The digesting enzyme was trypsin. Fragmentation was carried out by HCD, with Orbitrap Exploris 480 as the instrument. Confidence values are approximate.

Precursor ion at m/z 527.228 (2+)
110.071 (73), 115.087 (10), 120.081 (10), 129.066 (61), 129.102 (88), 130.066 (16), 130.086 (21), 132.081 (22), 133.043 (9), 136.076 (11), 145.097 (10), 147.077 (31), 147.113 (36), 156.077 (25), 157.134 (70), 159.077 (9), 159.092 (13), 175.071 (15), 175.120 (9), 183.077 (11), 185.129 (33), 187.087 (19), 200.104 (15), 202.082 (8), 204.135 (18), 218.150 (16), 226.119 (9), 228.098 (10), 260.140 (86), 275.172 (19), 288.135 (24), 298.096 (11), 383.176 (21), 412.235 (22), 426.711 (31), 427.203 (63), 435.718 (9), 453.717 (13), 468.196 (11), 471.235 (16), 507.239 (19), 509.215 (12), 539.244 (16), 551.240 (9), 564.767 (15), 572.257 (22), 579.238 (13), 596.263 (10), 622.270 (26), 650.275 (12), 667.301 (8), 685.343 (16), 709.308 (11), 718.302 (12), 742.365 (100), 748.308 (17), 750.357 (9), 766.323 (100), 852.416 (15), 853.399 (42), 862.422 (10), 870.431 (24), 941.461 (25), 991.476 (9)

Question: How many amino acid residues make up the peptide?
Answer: The peptide is 10 residues long.

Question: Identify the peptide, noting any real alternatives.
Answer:
1) TWGSN(deam)GSSEK - secure, 99%

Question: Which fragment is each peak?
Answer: 129.102 [y1-H2O], 130.086 [y1-NH3], 147.113 [y1], 159.092 [imm. W], 260.140 [a2], 288.135 [b2], 468.196 [y9-NH3^2], 507.239 [y5], 622.270 [y6], 709.308 [y7], 748.308 [y8-H2O], 766.323 [y8]

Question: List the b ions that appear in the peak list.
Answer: b2.

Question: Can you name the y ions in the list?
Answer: y1, y5, y6, y7 and y8.

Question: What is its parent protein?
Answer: 30K protein 14 (119628327, H9B447), residues 363 to 372.